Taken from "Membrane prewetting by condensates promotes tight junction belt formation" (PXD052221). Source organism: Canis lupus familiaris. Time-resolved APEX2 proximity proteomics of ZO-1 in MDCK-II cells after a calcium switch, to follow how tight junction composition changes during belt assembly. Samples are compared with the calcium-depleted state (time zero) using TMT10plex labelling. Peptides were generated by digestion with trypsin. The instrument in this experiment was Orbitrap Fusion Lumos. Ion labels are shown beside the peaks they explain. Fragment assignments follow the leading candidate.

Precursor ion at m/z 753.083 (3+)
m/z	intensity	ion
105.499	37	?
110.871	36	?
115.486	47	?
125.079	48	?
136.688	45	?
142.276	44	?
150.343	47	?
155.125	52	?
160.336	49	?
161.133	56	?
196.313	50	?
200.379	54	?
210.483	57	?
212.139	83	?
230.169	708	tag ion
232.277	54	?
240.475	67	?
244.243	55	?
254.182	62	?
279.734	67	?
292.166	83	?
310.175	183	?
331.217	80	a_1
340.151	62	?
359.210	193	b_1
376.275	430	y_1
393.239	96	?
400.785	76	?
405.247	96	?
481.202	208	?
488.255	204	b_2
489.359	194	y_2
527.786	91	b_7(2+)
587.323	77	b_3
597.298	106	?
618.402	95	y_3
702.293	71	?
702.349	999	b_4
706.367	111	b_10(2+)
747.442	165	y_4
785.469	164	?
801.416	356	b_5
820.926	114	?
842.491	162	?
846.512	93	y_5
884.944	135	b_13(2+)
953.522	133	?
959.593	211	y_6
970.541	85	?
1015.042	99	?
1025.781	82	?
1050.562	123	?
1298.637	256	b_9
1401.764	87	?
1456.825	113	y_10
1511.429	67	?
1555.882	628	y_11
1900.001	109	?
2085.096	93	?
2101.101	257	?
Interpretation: (+229.16)-EEVDVPREDLVEEIK(+229.16) (99%)
Formula: C93[13C]8H167N21[15N]2O34
Theoretical neutral mass: 2256.2255 Da
Matched intensity: 59%
Cleavages seen: 12 of 14
Species: Canis lupus
Observed mass: 2256.227 Da